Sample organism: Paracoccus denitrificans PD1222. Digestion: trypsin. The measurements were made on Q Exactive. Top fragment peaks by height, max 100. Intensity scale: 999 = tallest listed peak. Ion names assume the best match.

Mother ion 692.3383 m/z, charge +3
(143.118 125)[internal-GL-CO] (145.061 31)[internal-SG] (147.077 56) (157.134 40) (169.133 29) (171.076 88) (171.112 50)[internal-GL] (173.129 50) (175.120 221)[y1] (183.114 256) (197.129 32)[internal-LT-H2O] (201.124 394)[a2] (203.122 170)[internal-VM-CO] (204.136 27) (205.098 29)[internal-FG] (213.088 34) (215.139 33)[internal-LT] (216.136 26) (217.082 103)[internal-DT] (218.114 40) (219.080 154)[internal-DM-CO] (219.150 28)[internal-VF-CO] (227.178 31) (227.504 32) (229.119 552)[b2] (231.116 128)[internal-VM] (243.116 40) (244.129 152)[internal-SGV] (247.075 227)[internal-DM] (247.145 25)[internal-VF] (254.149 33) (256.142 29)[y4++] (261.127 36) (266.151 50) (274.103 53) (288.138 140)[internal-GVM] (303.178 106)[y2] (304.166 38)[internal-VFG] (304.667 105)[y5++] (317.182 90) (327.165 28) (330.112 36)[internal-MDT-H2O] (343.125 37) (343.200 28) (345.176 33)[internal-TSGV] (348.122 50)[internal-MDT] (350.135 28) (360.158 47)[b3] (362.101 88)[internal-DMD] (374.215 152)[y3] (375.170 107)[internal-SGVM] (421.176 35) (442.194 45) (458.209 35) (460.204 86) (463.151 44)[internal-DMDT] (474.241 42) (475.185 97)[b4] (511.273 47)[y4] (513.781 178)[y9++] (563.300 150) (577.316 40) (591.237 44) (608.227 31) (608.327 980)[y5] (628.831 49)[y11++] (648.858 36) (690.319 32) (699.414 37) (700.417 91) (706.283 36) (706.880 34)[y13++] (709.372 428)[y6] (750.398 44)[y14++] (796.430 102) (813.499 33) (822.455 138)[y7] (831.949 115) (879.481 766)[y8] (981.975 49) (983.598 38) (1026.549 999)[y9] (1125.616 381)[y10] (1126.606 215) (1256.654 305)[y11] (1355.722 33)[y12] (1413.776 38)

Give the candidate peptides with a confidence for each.
LDMDTSGVMVFGLTPHAQR
Confidence: 0.99